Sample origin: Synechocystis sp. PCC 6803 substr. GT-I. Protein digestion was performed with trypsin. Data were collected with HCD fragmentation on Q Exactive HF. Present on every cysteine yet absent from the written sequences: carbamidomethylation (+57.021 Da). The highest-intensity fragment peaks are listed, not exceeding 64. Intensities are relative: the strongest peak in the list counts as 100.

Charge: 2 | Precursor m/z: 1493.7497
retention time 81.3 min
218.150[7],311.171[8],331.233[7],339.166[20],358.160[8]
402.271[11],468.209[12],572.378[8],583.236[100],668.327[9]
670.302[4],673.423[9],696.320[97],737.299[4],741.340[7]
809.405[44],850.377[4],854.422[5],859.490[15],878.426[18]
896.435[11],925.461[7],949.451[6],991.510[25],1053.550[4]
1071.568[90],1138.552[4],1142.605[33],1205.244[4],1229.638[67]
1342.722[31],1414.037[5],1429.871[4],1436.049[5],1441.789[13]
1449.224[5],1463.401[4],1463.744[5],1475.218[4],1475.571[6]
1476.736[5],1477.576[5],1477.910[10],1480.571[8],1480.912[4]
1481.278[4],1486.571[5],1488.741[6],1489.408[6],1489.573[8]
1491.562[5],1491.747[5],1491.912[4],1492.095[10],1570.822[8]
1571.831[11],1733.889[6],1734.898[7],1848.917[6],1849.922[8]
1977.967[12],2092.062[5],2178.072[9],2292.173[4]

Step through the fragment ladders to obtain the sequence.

The precursor's neutral mass is 2985.485 Da, given m/z 1493.7497 and charge 2+.

We read the y series from the C-terminus, starting from water plus a proton (19.018):
y2 218.150: +199.132 = a gap that may be A + K (this step gives no order)
y3 331.233: +113.083 = L/I
y4 402.271: +71.038 = A
y6 572.378: +170.107 = a gap that may be A + V, or G + L/I (this step gives no order)
y7 673.423: +101.045 = T
y ion 859.490: +186.067 = a gap that may be W, or A + D, or E + G (this step gives no order)
y ion 1071.568: +212.078 = a gap that may be D + P (this step gives no order)
y ion 1142.605: +71.037 = A
y ion 1229.638: +87.033 = S
y ion 1342.722: +113.084 = L/I
y ion 1441.789: +99.067 = V
y ion 1570.822: +129.033 = E
y ion 1733.889: +163.067 = Y
y ion 1848.917: +115.028 = D
y ion 1977.967: +129.050 = E
y ion 2178.072: +200.105 = a gap that may be L/I + S, or T + V (this step gives no order)
From the last y ion to the intact peptide (MH+): 808.42 = a gap of unknown composition

From the N-terminus, the b series, with one proton (1.007) as its origin:
b ion 339.166: +338.159 = a gap of unknown composition
b ion 468.209: +129.043 = E
b ion 583.236: +115.027 = D
b ion 696.320: +113.084 = L/I
b ion 809.405: +113.085 = L/I
b ion 896.435: +87.030 = S
b ion 1138.552: +242.117 = a gap that may be E + L/I, or N + Q (this step gives no order)

Across the two ladders, b 896.435 to the complement of y 1977.967: 113.10 = L/I

The steps fix (338.159 Da)EDLLSLEDYEVLSA(212.078 Da)(186.067 Da)T(170.107 Da)AL(199.132 Da), where a mass stands for residues that they leave open. L is written for L/I.

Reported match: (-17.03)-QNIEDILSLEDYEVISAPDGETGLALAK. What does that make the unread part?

- (-17.03)-QNI: calculated 338.159, observed 338.159
- PD: calculated 212.080, observed 212.078
- GE: calculated 186.064, observed 186.067
- GL: calculated 170.106, observed 170.107
- AK: calculated 199.132, observed 199.132
Peptide mass: 2985.471 Da (calculated).

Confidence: 0.99
Peak labels: 218.150 y2; 311.171 a3; 331.233 y3; 339.166 b3; 358.160 internal IED; 402.271 y4; 468.209 b4; 572.378 y6; 583.236 b5; 668.327 a6; 673.423 y7; 696.320 b6; 809.405 b7; 859.490 y9; 878.426 b8-H2O; 896.435 b8; 991.510 b9-H2O; 1053.550 y11-H2O; 1071.568 y11; 1138.552 b10; 1142.605 y12; 1229.638 y13; 1342.722 y14; 1441.789 y15; 1570.822 y16; 1571.831 y16 M+1; 1733.889 y17; 1734.898 y17 M+1; 1848.917 y18; 1849.922 y18 M+1; 1977.967 y19; 2178.072 y21